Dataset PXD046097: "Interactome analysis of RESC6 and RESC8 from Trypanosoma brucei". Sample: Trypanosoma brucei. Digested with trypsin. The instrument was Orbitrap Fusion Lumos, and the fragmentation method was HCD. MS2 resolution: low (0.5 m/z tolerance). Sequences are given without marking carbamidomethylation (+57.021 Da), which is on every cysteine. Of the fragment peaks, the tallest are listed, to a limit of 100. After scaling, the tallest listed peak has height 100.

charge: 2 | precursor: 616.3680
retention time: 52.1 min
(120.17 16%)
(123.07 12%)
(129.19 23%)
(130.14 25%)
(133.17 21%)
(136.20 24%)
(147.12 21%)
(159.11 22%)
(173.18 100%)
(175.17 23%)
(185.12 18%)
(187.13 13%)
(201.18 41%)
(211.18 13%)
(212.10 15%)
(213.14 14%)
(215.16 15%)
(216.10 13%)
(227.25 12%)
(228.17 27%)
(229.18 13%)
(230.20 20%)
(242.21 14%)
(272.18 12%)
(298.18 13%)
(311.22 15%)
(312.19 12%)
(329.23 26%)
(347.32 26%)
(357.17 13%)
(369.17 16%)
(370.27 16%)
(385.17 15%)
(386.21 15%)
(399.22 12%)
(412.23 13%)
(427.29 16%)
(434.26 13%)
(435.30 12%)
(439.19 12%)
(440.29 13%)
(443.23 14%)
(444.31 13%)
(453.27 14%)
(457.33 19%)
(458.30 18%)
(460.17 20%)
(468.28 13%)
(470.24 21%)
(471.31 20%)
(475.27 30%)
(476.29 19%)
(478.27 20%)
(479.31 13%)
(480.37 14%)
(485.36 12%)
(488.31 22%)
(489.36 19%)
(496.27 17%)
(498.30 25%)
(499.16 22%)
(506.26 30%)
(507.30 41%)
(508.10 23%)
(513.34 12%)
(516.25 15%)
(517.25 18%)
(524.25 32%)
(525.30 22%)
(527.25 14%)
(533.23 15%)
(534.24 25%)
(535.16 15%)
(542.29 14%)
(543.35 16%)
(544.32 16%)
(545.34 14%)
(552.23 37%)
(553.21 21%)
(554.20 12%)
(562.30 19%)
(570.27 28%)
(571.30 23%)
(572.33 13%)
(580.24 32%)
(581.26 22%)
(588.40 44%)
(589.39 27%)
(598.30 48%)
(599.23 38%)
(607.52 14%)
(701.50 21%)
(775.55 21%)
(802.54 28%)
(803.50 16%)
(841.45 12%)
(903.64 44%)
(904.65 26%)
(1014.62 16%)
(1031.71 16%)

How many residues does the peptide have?
Number of residues: 11.

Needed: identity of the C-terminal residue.
K, that is, lysine.

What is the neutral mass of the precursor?
By the relation M = (m/z − 1.00728) × 2, M is 1230.721 Da.

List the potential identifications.
SLQTTLIQSIK - 99%

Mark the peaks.
147.12 is y1; 347.32 is y3; 475.27 is y4; 588.40 is y5; 701.50 is y6; 802.54 is y7; 903.64 is y8; 1031.71 is y9; 201.18 is b2; 329.23 is b3; 129.19 is y1-H2O; 130.14 is y1-NH3; 242.21 is y2-H2O; 457.33 is y4-H2O; 1014.62 is y9-NH3; 311.22 is b3-H2O; 412.23 is b4-H2O; 513.34 is b5-H2O; 173.18 is a2; 607.52 is prec-H2O²⁺; 803.50 is y7+i; 904.65 is y8+i

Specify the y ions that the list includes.
y1, y3, y4, y5, y6, y7, y8 and y9.

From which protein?
Uncharacterized protein (Tb09.211.1360, Q38E19), residues 2 to 12.

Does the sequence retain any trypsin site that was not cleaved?
Missed cleavages: none.